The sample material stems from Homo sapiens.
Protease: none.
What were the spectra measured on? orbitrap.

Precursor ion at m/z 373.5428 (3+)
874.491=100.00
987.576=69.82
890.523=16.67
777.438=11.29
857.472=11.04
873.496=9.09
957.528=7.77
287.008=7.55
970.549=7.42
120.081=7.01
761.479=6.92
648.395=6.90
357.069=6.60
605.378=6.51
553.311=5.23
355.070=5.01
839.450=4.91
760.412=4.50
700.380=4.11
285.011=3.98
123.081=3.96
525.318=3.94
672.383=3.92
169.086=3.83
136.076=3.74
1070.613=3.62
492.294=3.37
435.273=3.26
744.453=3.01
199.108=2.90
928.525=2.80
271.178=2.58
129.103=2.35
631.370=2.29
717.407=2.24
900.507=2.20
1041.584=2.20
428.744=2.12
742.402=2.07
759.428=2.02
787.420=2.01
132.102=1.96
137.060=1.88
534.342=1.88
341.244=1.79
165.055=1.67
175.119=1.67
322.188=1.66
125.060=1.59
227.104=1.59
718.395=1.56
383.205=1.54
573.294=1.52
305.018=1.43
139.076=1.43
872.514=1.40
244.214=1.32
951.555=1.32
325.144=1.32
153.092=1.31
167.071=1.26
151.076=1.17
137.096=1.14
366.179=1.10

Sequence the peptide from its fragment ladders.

Neutral mass 1117.607 Da (precursor m/z 373.5428, 3+).

Series: y; read from: C-terminus; start: water plus a proton (19.018):
y1 132.102: +113.084 = L/I
y3 435.273: +303.171 = a mass that would fit F + R
y4 534.342: +99.069 = V
y5 605.378: +71.036 = A
y6 761.479: +156.101 = R
y7 890.523: +129.044 = E
y8 987.576: +97.053 = P
Step from the final y ion to the whole peptide (MH+): 131.04 = M

These steps get as far as MPERAV[303.171 Da]L, leaving the gaps open. L stands for leucine or isoleucine, which have the same mass.

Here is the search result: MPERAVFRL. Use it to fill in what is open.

FR weighs 303.170, for the gap of 303.171.
The peptide's calculated mass is 1117.607 Da.

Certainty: almost certain, 99%
Labelled peaks: 132.102 (y1) | 435.273 (y3) | 534.342 (y4) | 605.378 (y5) | 761.479 (y6) | 890.523 (y7) | 987.576 (y8) | 271.178 (y2-NH3) | 744.453 (y6-NH3) | 872.514 (y7-H2O) | 873.496 (y7-NH3) | 970.549 (y8-NH3) | 383.205 (int(PER)) | 553.311 (int(PERAV)) | 700.380 (int(PERAVF)) | 120.081 (immonium F)